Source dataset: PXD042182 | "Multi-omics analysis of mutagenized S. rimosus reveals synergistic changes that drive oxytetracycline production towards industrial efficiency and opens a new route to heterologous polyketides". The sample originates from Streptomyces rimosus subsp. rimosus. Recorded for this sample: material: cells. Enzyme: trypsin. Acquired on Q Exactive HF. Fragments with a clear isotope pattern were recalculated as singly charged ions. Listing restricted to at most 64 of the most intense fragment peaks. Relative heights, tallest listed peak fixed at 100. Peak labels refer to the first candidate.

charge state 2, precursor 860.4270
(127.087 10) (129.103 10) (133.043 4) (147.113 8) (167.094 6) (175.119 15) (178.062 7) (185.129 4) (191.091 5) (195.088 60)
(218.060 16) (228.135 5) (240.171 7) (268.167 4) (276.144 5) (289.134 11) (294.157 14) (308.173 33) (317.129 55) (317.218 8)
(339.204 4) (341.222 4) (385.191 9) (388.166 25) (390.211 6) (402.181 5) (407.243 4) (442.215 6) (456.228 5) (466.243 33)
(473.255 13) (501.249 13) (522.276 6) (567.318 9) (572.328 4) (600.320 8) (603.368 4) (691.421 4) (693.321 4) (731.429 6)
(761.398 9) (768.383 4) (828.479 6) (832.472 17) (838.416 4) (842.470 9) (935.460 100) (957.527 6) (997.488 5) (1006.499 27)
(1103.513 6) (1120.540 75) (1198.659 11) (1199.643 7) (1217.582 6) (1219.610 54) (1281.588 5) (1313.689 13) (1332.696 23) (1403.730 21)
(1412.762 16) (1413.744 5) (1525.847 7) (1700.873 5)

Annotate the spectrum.
133.043  a1
175.119  y1
185.129  int. AL
218.060  b2
228.135  int. GVA
289.134  a3
317.129  b3
341.222  int. GVAL
388.166  b4
466.243  y4
473.255  a5
501.249  b5
572.328  a6
600.320  b6
935.460  y9
1006.499  y10
1103.513  y11-NH3
1120.540  y11
1219.610  y12
1332.696  y13
1403.730  y14

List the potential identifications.
C[+57.0215]GVALVNAPGTVDAGYR
Match probability: 0.99

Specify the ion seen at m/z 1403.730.
m/z 1403.730 is assigned as y14, that is, the last 14 residues (ALVNAPGTVDAGYR), charge 1+.

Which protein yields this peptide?
Deoxyuridine 5'-triphosphate nucleotidohydrolase (dut, A0ABY3YXG4), residues 76 to 92.